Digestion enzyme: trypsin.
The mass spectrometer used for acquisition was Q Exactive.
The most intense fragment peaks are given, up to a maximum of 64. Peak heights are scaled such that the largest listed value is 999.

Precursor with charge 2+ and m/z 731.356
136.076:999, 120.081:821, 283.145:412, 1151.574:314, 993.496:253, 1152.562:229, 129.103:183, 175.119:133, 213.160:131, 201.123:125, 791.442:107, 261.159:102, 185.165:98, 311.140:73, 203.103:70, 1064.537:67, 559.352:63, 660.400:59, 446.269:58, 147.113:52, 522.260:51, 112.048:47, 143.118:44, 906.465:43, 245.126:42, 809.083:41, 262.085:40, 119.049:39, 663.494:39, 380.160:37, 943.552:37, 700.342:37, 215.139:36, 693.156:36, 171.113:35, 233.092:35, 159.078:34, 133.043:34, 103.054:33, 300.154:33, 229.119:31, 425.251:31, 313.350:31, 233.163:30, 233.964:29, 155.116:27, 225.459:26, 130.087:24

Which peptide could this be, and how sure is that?
FYSASDMTLALSR (0.99)

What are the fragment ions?
175.119 y1 +R | 446.269 y4 +ALS | 559.352 y5 +L | 660.400 y6 +T | 791.442 y7 +M | 906.465 y8 +D | 993.496 y9 +S | 1064.537 y10 +A | 1151.574 y11 +S | 311.140 b2 +FY | 245.126 y2-NH3 | 380.160 b3-H2O | 283.145 a2 | 201.123 int LS | 215.139 int TL | 120.081 F immonium | 136.076 Y immonium

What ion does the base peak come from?
At m/z 136.076: Y immonium, corresponding to the immonium ion of tyrosine.

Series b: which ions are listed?
b2.

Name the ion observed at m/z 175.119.
mz=175.119; ion=y1; description=the last residue (R), charge 1+